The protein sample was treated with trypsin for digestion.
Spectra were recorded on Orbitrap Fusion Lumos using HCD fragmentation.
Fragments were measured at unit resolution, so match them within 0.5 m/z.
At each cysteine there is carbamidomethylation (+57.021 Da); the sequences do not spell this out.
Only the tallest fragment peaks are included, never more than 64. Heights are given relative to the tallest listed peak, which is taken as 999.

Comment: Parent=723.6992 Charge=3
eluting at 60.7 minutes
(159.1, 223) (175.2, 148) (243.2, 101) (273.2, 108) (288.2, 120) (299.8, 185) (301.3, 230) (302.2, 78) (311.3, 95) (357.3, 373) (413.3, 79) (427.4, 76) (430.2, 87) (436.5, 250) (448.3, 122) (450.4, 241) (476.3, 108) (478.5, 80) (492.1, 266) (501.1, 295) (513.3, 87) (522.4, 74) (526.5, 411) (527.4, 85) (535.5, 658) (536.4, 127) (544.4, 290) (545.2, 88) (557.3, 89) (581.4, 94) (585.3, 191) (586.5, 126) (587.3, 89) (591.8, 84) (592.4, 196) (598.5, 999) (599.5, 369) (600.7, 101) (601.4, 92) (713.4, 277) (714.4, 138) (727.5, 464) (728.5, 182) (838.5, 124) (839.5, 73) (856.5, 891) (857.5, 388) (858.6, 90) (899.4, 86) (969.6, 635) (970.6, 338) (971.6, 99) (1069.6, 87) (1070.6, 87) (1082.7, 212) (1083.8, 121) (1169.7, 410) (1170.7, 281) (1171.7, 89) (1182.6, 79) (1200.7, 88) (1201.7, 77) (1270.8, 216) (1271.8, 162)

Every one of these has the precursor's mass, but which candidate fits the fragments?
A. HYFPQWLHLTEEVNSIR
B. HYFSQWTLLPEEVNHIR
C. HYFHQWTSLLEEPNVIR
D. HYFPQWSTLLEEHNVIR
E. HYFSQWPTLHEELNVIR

Candidate C. Count the b and y ions that match: 8 for A, 5 for B, 21 for C, 8 for D and 8 for E.

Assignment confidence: almost certain, 99%
What each peak is: 159.1 -> W immonium | 175.2 -> y(1) | 273.2 -> a(2) | 288.2 -> y(2) | 299.8 -> y(5)^2 | 301.3 -> b(2) | 357.3 -> b(5)^2 | 430.2 -> b(3)-18 | 448.3 -> b(3) | 450.4 -> b(6)^2 | 501.1 -> b(7)^2 | 535.5 -> b(8)-18^2 | 544.4 -> b(8)^2 | 557.3 -> b(13)^3 or a(4) | 585.3 -> b(4) | 598.5 -> y(5) | 599.5 -> y(5)+i | 713.4 -> b(5) | 714.4 -> b(5)+i | 727.5 -> y(6) | 728.5 -> y(6)+i | 838.5 -> y(7)-18 | 856.5 -> y(7) | 857.5 -> y(7)+i | 899.4 -> b(6) | 969.6 -> y(8) | 970.6 -> y(8)+i | 1069.6 -> b(8)-18 | 1082.7 -> y(9) | 1083.8 -> y(9)+i | 1169.7 -> y(10) | 1170.7 -> y(10)+i | 1182.6 -> b(9)-18 | 1200.7 -> b(9) | 1201.7 -> b(9)+i | 1270.8 -> y(11) | 1271.8 -> y(11)+i